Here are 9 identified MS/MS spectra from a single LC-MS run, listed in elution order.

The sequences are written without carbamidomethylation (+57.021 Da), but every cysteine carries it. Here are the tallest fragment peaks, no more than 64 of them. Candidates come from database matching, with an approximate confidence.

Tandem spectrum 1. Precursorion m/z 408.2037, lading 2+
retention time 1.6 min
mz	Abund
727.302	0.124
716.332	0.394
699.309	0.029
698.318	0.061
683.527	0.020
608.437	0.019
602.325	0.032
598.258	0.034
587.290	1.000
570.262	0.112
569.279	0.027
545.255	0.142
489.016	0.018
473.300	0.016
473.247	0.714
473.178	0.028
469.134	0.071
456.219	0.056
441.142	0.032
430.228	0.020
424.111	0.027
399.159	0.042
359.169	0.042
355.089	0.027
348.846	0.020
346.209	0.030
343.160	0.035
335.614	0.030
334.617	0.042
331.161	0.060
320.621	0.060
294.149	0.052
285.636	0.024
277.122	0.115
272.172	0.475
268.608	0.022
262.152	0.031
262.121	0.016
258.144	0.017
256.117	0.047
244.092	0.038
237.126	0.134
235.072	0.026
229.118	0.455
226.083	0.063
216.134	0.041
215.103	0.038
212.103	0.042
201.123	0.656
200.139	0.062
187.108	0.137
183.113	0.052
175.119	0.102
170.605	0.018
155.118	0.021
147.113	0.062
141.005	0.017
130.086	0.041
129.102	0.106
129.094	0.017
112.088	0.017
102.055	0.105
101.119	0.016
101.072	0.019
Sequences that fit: {"VENPNSR": "secure"}
Backbone bonds with an ion: 5 of 6; Residues whose order the peaks leave open: P4-N5
Matched peaks:
Imm-E 102.055
Imm-R-NH3 112.088
y1 175.119
a2 201.123
int. NP 212.103
int. EN-H2O 226.083
b2 229.118
y4^2+ 237.126
int. EN 244.092
y2 262.152
y5-NH3^2+ 285.636
y5^2+ 294.149
b3 343.160
y3-NH3 359.169
y4-NH3 456.219
y4 473.247
y5-H2O 569.279
y5-NH3 570.262
y5 587.290
y6-H2O 698.318
y6-NH3 699.309
y6 716.332

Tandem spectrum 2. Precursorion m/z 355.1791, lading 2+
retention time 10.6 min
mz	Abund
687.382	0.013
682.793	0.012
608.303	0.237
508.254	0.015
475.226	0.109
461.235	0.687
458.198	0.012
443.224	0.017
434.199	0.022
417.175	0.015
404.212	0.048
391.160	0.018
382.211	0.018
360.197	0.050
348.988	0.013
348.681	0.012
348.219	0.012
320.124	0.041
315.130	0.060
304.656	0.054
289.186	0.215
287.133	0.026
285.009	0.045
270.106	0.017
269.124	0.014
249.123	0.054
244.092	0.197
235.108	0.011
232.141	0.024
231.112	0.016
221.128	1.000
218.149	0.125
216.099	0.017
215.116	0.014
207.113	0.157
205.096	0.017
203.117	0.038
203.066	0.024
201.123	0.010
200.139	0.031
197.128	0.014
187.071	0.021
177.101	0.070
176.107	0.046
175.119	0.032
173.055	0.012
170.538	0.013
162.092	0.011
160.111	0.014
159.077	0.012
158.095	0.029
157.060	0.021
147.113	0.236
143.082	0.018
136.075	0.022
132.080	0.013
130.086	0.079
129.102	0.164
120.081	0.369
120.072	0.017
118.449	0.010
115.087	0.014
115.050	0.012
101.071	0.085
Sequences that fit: {"TFGDAAK": "secure"}
Backbone bonds with an ion: 6 of 6; Residues whose order the peaks leave open: none
Matched peaks:
int. AA-CO 115.087
Imm-F 120.081
y1-H2O 129.102
y1-NH3 130.086
int. AA 143.082
y1 147.113
int. DA-CO 159.077
int. GD 173.055
int. FG-CO 177.101
int. DA 187.071
y2-H2O 200.139
y2-NH3 201.123
int. FG 205.096
y2 218.149
a2 221.128
b2-H2O 231.112
int. GDA 244.092
b2 249.123
y3 289.186
y6^2+ 304.656
int. GDAA 315.130
int. FGD 320.124
int. FGDA 391.160
y4 404.212
y5-H2O 443.224
y5 461.235
y6 608.303

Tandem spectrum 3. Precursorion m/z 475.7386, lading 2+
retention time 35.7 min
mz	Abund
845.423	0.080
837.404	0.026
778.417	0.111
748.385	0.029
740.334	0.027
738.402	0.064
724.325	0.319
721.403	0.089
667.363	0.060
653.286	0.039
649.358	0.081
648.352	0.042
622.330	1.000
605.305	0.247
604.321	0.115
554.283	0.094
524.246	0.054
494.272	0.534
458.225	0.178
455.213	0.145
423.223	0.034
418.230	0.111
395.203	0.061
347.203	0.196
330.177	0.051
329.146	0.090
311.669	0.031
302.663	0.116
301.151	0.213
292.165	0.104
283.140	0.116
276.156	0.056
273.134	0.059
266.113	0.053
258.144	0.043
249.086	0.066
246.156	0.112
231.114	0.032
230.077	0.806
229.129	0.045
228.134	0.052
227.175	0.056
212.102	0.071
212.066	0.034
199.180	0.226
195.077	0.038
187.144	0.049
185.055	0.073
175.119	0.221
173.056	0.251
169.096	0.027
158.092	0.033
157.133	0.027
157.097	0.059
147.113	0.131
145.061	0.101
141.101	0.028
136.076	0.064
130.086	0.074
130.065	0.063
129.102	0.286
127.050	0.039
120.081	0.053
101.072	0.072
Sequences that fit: {"DGGVQFTAR": "secure"}
Backbone bonds with an ion: 7 of 8; Residues whose order the peaks leave open: D1-G2
Matched peaks:
Imm-Q 101.072
Imm-F 120.081
int. GV-CO 129.102
a2 145.061
int. GV 157.097
y1-NH3 158.092
b2 173.056
y1 175.119
b3-H2O 212.066
int. VQ 228.134
y2-NH3 229.129
b3 230.077
y2 246.156
a4 301.151
y5-H2O^2+ 302.663
y5^2+ 311.669
b4 329.146
y3-NH3 330.177
y3 347.203
y4 494.272
y5-H2O 604.321
y5-NH3 605.305
y5 622.330
y6 721.403
y7 778.417

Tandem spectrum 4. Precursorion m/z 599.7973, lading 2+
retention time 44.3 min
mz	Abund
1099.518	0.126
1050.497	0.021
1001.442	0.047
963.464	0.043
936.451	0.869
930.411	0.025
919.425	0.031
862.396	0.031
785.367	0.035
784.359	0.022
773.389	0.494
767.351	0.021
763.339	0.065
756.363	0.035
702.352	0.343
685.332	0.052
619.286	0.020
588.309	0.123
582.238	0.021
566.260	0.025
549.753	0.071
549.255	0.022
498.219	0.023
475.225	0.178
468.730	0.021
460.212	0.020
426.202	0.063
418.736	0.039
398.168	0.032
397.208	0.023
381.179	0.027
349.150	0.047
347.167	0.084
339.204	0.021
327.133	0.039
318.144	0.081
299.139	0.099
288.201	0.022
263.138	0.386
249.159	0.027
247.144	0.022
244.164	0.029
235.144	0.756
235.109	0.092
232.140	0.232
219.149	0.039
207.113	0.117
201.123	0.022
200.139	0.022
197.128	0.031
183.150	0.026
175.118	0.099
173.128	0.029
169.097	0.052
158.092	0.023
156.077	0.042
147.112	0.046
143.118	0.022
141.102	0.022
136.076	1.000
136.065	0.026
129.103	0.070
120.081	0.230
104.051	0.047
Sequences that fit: {"VYYANLQDGR": "secure"}
Backbone bonds with an ion: 9 of 9; Residues whose order the peaks leave open: none
Matched peaks:
Imm-Y 136.076
y1-NH3 158.092
y1 175.118
int. YA-CO 207.113
y2 232.140
int. YA 235.109
a2 235.144
b2 263.138
int. YY-CO 299.139
int. YY 327.133
y3 347.167
int. YAN 349.150
int. YYA 398.168
b3 426.202
y8-NH3^2+ 460.212
y8^2+ 468.730
y4 475.225
y5 588.309
y6-NH3 685.332
y6 702.352
y7-NH3 756.363
y7 773.389
y8-NH3 919.425
y8 936.451
y9 1099.518

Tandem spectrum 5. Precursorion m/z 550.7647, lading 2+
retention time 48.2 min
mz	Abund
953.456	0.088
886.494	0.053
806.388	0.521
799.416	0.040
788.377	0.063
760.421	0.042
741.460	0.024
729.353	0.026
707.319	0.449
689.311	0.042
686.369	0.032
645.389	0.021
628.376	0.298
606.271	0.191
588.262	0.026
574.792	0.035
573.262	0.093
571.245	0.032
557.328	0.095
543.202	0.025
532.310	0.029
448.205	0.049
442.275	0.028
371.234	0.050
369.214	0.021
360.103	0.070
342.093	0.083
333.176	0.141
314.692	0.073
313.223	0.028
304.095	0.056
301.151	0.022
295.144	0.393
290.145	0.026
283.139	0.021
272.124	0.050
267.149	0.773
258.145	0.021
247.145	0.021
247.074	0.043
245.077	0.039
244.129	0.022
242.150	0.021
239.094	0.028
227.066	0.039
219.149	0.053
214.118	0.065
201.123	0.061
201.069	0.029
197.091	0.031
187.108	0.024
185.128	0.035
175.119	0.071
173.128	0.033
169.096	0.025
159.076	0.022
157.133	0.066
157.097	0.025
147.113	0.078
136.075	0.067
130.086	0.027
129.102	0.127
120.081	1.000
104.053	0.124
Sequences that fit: {"FFVTGTDGEK": "secure"}
Backbone bonds with an ion: 7 of 9; Residues whose order the peaks leave open: G5-T6, G8-E9
Matched peaks:
Imm-F 120.081
y1-H2O 129.102
y1-NH3 130.086
y1 147.113
int. TG 159.076
int. VT-CO 173.128
int. VT 201.123
int. FV-CO 219.149
int. FV 247.145
y2-H2O 258.145
a2 267.149
b2 295.144
y3 333.176
y4 448.205
y6-H2O 588.262
y6 606.271
y7-H2O 689.311
y7 707.319
y8-H2O 788.377
y8 806.388
y9 953.456

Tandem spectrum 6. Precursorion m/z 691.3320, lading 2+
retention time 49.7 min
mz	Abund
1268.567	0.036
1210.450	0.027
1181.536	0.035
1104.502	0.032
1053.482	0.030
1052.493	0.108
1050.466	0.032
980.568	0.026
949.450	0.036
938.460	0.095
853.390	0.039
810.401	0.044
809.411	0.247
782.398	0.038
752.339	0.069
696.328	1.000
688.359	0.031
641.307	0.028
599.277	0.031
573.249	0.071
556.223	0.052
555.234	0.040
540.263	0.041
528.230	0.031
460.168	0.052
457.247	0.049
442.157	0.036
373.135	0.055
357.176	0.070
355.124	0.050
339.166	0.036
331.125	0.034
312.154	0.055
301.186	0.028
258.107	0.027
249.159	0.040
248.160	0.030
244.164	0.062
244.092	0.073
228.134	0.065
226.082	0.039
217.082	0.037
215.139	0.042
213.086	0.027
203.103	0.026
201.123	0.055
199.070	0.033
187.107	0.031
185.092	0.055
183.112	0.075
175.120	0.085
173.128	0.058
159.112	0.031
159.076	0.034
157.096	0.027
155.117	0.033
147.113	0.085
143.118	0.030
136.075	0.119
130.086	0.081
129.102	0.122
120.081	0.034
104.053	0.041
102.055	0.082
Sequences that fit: {"LSENELPSSSYR": "secure"}
Backbone bonds with an ion: 8 of 11; Residues whose order the peaks leave open: S8-Y11
Matched peaks:
Imm-E 102.055
Imm-Y 136.075
int. PS-CO 157.096
a2 173.128
y1 175.120
b2-H2O 183.112
int. PS 185.092
int. SE-H2O 199.070
b2 201.123
int. SE 217.082
int. EN-H2O 226.082
int. EN 244.092
b3-H2O 312.154
int. SEN 331.125
int. NEL-H2O 339.166
int. ENE-H2O 355.124
int. NEL 357.176
int. ENE 373.135
int. SENE 460.168
b5-H2O 555.234
b5-NH3 556.223
b5 573.249
y5 599.277
y6 696.328
y7 809.411
b8-NH3 853.390
y8 938.460
y9 1052.493
y10 1181.536
y11 1268.567

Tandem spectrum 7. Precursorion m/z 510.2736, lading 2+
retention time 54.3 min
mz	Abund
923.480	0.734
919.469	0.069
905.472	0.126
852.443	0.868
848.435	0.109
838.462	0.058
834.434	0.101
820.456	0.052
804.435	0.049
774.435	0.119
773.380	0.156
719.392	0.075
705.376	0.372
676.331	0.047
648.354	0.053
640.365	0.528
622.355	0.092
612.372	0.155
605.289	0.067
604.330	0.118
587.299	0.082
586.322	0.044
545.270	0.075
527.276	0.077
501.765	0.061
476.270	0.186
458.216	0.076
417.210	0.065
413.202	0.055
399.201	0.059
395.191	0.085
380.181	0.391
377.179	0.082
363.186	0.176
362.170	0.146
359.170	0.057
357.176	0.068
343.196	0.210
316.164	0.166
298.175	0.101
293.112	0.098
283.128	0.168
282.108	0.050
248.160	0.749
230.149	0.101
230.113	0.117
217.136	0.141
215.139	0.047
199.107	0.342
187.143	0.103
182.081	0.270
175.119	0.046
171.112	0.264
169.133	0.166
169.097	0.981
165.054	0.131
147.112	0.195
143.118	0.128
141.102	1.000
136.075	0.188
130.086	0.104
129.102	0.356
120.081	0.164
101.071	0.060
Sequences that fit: {"KVDPSIPTY": "secure"}
Backbone bonds with an ion: 5 of 8; Residues whose order the peaks leave open: K1-D3, P4-S5
Matched peaks:
Imm-Y 136.075
y1 182.081
y2 283.128
b3 343.196
y3-H2O 362.170
y3 380.181
b5 527.276
a6 612.372
b6-H2O 622.355
b6 640.365
b8-H2O 820.456
b8 838.462

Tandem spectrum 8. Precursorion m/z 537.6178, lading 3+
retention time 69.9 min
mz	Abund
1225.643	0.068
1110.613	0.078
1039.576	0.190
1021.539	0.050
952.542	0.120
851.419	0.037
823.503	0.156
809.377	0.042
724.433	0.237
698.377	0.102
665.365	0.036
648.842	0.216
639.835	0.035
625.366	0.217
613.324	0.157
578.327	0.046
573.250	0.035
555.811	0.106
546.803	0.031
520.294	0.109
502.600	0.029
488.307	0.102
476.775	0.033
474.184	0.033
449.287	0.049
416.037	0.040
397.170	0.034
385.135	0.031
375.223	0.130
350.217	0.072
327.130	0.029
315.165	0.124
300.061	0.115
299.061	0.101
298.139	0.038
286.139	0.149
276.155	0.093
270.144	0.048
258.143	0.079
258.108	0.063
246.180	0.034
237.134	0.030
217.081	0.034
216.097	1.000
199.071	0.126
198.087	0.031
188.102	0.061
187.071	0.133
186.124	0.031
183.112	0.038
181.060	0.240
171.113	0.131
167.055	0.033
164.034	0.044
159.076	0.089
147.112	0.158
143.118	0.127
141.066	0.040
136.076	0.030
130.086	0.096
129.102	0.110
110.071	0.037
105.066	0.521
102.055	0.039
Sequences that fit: {"SQVADASEVVHIVEK": "secure"}
Backbone bonds with an ion: 13 of 14; Residues whose order the peaks leave open: S1-Q2
Matched peaks:
Imm-E 102.055
Imm-H 110.071
y1-H2O 129.102
y1-NH3 130.086
int. AS-H2O 141.066
int. VA-CO 143.118
y1 147.112
int. AS 159.076
int. VA 171.113
int. AD 187.071
a2 188.102
b2-H2O 198.087
b2-NH3 199.071
b2 216.097
int. SE 217.081
int. VH 237.134
int. ADA 258.108
y2-H2O 258.143
y2 276.155
int. VAD 286.139
b3-NH3 298.139
b3 315.165
int. VHI 350.217
y3 375.223
int. VVHI 449.287
y8^2+ 476.775
y4 488.307
y9^2+ 520.294
y10-H2O^2+ 546.803
y10^2+ 555.811
y11^2+ 613.324
y5 625.366
y12-H2O^2+ 639.835
y12^2+ 648.842
y13^2+ 698.377
y6 724.433
y7 823.503
y8 952.542
y9 1039.576
y10 1110.613
y11 1225.643

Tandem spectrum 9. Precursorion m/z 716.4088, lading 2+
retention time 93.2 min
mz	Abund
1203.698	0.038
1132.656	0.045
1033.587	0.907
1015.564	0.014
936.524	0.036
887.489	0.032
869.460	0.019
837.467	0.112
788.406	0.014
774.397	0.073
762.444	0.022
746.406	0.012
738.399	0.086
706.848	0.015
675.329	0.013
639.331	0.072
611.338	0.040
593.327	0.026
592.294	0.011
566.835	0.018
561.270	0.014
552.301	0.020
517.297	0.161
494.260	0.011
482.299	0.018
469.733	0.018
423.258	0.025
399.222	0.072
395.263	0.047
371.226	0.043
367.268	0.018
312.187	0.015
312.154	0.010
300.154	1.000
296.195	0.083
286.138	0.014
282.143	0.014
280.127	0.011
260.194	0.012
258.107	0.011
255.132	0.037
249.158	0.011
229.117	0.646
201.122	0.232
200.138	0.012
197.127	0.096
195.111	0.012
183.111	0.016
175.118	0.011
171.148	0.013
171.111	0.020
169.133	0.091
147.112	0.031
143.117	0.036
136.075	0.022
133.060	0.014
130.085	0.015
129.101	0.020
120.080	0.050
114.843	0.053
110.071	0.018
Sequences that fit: {"DLAVPVVVSEYLK": "secure"}
Backbone bonds with an ion: 10 of 12; Residues whose order the peaks leave open: D1-L2, P5-V6
Matched peaks:
y1-H2O 129.101
y1-NH3 130.085
Imm-Y 136.075
int. AV-CO 143.117
y1 147.112
int. VP-CO 169.133
int. AV 171.111
int. VP 197.127
a2 201.122
b2 229.117
y2 260.194
b3-H2O 282.143
int. VPV 296.195
b3 300.154
a4 371.226
int. VPVV 395.263
b4 399.222
y3 423.258
y9^2+ 517.297
y4 552.301
y10^2+ 566.835
int. PVVVSE 611.338
y5 639.331
y6 738.399
y7 837.467
y9 1033.587
y10 1132.656
y11 1203.698

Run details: The biological material was derived from Marchantia polymorpha. Sample conditions: run type: fraction series; material: thallus with rhizoids; pooled conditions: Tak-1, Tak-2, Mpfer-1, Mpmri-1; extract: strong cation exchange fractionation; fraction: SCX fraction 5. The enzyme used for digestion was trypsin. These are HCD spectra acquired on Q Exactive Plus.